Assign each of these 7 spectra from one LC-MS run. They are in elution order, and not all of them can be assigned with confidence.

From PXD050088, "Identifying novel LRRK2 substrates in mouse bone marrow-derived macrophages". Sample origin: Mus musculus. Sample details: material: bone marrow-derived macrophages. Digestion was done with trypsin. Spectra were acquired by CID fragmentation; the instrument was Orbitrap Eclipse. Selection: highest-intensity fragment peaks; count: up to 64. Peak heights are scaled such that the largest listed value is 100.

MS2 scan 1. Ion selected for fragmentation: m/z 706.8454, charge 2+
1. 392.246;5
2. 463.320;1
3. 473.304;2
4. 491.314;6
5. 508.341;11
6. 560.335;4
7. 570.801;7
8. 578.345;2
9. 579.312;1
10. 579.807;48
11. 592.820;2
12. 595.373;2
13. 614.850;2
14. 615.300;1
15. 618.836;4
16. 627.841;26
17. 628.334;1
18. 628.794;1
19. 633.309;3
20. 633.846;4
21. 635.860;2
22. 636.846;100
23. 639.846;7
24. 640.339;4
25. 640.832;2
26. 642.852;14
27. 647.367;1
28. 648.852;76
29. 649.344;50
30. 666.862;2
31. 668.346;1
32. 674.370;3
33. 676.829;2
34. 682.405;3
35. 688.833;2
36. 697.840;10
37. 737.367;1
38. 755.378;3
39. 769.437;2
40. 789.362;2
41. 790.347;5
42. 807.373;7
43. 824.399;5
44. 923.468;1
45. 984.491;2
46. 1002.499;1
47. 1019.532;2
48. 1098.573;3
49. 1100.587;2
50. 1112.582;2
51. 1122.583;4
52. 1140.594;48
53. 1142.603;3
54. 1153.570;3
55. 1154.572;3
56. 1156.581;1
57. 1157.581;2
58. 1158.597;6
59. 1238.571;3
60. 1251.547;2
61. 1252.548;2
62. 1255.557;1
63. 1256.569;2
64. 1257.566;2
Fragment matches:
668.346	y5+
392.246	b1+ +(tmtpro)-S
491.314	b2+ +V
578.345	b3+ +S
1238.571	b8+
737.367	y6-H3PO4+
824.399	y7-H3PO4+
923.468	y8-H3PO4+
473.304	b2-H2O+
560.335	b3-H2O+
647.367	b4-H3PO4+
984.491	b7-H3PO4+
1140.594	b8-H3PO4+
570.801	b8-H3PO4++
463.320	a2+
697.840	precursor-H2O++
Candidates, best first:
1. (tmtpro)-SVSS(ph)SSYRR | 70%
2. (tmtpro)-SVS(ph)SSSYRR | 10%
3. (tmtpro)-SVSSS(ph)SYRR | 10%
4. (tmtpro)-SVSSSS(ph)YRR | 10%

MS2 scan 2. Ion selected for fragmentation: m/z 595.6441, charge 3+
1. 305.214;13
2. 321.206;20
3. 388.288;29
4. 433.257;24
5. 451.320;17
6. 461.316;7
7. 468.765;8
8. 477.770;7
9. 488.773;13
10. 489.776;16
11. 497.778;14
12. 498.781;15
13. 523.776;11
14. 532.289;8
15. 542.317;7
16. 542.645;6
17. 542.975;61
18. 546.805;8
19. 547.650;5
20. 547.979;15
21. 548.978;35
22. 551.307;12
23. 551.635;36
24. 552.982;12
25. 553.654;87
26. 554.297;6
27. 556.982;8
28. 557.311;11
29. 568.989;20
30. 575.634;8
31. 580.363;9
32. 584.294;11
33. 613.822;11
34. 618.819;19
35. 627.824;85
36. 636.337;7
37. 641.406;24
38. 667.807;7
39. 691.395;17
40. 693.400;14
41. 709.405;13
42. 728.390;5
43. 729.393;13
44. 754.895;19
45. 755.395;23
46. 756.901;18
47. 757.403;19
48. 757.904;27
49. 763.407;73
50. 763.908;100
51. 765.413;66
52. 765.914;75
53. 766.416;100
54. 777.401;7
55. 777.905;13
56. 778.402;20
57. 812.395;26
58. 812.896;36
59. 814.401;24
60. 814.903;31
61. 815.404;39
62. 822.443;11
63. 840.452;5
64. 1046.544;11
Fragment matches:
451.320	y1+ +K(tmtpro)
580.363	y2+ +E
709.405	y3+ +E
433.257	y4++ +R
497.778	y5++ +E
461.316	b1+ +(tmtpro)-R
667.807	b7++
691.395	y3-H2O+
488.773	y5-H2O++
532.289	y6-H3PO4++
613.822	y7-H3PO4++
693.400	b3-H3PO4+
822.443	b4-H3PO4+
489.776	b5-H3PO4++
554.297	b6-H3PO4++
618.819	b7-H3PO4++
305.214	cleaved tag
Candidates, best first:
1. (tmtpro)-RYS(ph)EREEK(tmtpro) | 90%

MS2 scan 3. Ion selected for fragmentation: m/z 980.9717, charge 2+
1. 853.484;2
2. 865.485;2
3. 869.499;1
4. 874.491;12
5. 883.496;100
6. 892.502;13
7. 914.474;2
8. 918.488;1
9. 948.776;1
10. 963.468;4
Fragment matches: no assignments
Candidates, best first:
1. (tmtpro)-S(ph)GSQGRTGS(ph)VEK(tmtpro) | 20%
2. (tmtpro)-SGS(ph)QGRTGS(ph)VEK(tmtpro) | 15%
3. (tmtpro)-S(ph)GS(ph)QGRTGSVEK(tmtpro) | 10%
4. (tmtpro)-S(ph)GSQGRT(ph)GSVEK(tmtpro) | 5%

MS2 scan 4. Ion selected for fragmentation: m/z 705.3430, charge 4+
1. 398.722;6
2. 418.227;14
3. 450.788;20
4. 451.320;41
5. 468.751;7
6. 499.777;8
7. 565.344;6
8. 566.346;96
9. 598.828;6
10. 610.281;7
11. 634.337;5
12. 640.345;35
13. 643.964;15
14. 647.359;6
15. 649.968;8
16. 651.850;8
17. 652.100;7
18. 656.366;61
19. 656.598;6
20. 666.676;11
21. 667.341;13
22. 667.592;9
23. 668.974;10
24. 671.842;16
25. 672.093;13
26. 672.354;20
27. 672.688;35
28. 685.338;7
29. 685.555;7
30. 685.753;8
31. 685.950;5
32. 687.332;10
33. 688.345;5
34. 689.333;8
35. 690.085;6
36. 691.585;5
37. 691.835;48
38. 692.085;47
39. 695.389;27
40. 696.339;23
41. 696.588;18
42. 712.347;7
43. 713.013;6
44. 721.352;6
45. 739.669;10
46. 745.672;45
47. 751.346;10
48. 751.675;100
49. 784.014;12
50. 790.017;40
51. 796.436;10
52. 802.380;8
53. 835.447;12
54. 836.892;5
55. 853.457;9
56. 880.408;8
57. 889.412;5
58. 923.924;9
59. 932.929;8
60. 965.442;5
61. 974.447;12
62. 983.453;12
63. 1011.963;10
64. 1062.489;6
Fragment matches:
451.320	y1+ +K(tmtpro)
566.346	y2+ +D
695.389	y3+ +E
796.436	y4+ +T
398.722	y4++
853.457	y5+ +G
721.352	y11++
499.777	b5++
598.828	b7++ +PT
689.333	b8++ +T(ph)
802.380	b10++ +PE
889.412	b12++ +SS
932.929	b13++ +S
983.453	b14++ +T
1011.963	b15++ +G
1062.489	b16++ +T
751.675	b17+++ +E
790.017	b18+++ +D
835.447	y5-H2O+
418.227	y5-H2O++
468.751	y6-H2O++
712.347	y11-H2O++
450.788	b5-H3PO4++
640.345	b8-H3PO4++
836.892	b11-H2O++
880.408	b12-H2O++
923.924	b13-H2O++
974.447	b14-H2O++
Candidates, best first:
1. (tmtpro)-RSRLT(ph)PTT(ph)PESSSTGTEDK(tmtpro) | 60%
2. (tmtpro)-RS(ph)RLTPTT(ph)PESSSTGTEDK(tmtpro) | 35%

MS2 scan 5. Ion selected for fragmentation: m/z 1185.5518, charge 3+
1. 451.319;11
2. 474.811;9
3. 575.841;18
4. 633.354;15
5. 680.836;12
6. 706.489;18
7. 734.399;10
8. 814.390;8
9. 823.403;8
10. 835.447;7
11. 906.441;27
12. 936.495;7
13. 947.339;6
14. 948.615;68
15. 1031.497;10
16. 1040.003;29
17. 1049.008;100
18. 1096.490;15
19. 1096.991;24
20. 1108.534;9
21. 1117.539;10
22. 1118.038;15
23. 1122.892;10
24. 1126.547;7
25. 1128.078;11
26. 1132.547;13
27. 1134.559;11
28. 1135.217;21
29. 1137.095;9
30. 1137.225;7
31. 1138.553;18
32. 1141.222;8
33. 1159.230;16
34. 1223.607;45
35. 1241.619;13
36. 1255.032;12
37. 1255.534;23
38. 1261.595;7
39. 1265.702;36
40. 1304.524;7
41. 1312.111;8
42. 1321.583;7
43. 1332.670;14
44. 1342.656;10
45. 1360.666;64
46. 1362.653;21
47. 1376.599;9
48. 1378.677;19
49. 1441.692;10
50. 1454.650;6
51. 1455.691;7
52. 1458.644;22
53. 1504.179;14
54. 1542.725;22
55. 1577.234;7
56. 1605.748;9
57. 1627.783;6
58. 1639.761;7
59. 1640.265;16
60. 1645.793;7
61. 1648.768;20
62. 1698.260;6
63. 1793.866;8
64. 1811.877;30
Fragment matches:
451.319	y1+ +K(tmtpro)
706.489	y3+ +RV
948.615	y5+ +LE
474.811	y5++
575.841	y7++ +SD
1265.702	y8+ +D
633.354	y8++
1811.877	y13+
906.441	y13++
1049.008	y16++ +PST
1117.539	y17++ +H
1321.583	b10+
1458.644	b11+ +H
1793.866	y13-H2O+
1040.003	y16-H2O++
1108.534	y17-H2O++
734.399	b5-H3PO4+
835.447	b6-H3PO4+
936.495	b7-H3PO4+
1223.607	b10-H3PO4+
1360.666	b11-H3PO4+
680.836	b11-H3PO4++
1645.793	b14-H3PO4+
823.403	b14-H3PO4++
1096.490	b19-H3PO4++
1255.032	b22-H3PO4++
1096.991	b19-H3PO4++ M+1
1118.038	y17++ M+1
1255.534	b22-H3PO4++ M+1
Candidates, best first:
1. (tmtpro)-S(ph)SSSVTTSEAHPSTPC(cam)SSDDSDLERVK(tmtpro) | 40%
2. (tmtpro)-SSS(ph)SVTTSEAHPSTPC(cam)SSDDSDLERVK(tmtpro) | 15%
3. (tmtpro)-SSSS(ph)VTTSEAHPSTPC(cam)SSDDSDLERVK(tmtpro) | 10%
4. (tmtpro)-SS(ph)SSVTTSEAHPSTPC(cam)SSDDSDLERVK(tmtpro) | 10%

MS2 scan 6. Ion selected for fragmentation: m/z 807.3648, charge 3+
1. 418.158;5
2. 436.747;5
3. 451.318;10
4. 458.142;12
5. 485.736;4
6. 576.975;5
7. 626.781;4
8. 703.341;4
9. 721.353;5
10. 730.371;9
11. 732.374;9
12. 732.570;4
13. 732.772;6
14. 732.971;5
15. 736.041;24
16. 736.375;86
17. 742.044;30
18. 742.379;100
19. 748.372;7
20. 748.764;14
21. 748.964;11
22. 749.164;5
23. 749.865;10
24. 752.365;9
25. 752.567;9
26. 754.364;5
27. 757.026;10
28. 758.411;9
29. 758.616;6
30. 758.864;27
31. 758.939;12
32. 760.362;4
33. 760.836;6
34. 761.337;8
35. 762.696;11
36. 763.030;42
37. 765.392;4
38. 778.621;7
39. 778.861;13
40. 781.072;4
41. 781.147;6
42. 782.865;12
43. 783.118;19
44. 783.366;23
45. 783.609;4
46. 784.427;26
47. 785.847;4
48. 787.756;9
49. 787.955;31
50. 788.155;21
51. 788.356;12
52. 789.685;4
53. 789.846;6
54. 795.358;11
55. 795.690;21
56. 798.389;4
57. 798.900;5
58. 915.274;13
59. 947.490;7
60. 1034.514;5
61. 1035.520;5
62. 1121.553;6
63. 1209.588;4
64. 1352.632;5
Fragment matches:
784.427	y8+
947.490	y9+ +Y
1034.514	y10+ +S
1121.553	y11+ +S
1352.632	y14+ +GSS
485.736	b6-H3PO4++
1035.520	y10+ M+1
Candidates, best first:
1. (tmtpro)-SRSS(ph)S(ph)VGSSSSYPISSAGPR | 25%
2. (tmtpro)-SRS(ph)SS(ph)VGSSSSYPISSAGPR | 15%
3. (tmtpro)-SRS(ph)S(ph)SVGSSSSYPISSAGPR | 15%
4. (tmtpro)-S(ph)RSSS(ph)VGSSSSYPISSAGPR | 10%

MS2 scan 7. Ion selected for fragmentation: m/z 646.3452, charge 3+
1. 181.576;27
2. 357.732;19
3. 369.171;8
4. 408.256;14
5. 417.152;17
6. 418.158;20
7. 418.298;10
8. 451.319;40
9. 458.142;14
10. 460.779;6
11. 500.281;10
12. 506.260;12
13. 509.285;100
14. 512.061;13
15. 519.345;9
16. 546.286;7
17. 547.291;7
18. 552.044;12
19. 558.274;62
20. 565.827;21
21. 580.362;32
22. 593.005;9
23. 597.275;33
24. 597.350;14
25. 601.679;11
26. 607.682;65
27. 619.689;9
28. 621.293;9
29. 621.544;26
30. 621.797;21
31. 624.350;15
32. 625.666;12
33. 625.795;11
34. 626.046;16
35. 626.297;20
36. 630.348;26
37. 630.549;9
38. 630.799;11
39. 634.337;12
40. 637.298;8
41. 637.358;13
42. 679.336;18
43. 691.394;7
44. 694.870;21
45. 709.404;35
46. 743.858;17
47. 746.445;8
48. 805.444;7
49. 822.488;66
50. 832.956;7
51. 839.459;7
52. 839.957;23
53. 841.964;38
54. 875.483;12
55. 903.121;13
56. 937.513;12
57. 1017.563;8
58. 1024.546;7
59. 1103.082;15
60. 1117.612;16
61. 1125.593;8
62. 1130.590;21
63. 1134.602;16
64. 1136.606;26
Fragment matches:
451.319	y1+ +K(tmtpro)
580.362	y2+ +E
709.404	y3+ +E
822.488	y4+ +I
937.513	y5+ +D
1024.546	y6+ +S
1125.593	y7+ +T
558.274	b7++
679.336	b9++ +IE
743.858	b10++ +E
691.394	y3-H2O+
357.732	b4-H3PO4++
408.256	b5-H3PO4++
1017.563	b7-H3PO4+
509.285	b7-H3PO4++
565.827	b8-H3PO4++
630.348	b9-H3PO4++
694.870	b10-H3PO4++
Candidates, best first:
1. (tmtpro)-RLAS(ph)TSDIEEK(tmtpro) | 98%